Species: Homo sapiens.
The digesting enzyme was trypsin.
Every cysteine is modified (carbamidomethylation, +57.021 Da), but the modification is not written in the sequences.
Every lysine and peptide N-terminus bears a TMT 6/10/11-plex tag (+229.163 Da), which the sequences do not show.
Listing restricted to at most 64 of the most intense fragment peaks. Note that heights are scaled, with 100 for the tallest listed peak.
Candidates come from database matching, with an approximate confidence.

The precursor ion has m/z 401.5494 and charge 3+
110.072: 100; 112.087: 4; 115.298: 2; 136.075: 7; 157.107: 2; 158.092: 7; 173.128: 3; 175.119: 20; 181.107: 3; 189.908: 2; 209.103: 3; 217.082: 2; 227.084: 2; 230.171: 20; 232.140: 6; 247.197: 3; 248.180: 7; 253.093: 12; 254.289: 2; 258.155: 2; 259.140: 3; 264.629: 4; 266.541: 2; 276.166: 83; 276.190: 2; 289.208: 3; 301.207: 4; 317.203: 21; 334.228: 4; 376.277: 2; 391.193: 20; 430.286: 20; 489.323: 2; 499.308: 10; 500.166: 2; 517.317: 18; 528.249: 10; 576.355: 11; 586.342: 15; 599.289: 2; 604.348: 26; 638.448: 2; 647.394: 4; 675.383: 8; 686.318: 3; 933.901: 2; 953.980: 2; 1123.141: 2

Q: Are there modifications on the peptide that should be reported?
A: No reportable modification.

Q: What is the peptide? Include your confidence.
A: SISSAHDTR
P(correct): 99%
Runners-up: none in contention

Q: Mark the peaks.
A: 110.072 = imm(H), 112.087 = imm(R-17), 157.107 = y1-18, 158.092 = y1-17, 175.119 = y1, 181.107 = internal-AH-28, 209.103 = internal-AH, 217.082 = internal-DT, 230.171 = intact tag, 253.093 = internal-HD, 258.155 = y2-18, 259.140 = y2-17, 264.629 = y4^2, 276.166 = y2, 289.208 = a1, 317.203 = b1, 391.193 = y3, 430.286 = b2, 489.323 = a3, 499.308 = b3-18, 517.317 = b3, 528.249 = y4, 576.355 = a4, 586.342 = b4-18, 599.289 = y5, 604.348 = b4, 647.394 = a5, 675.383 = b5, 686.318 = y6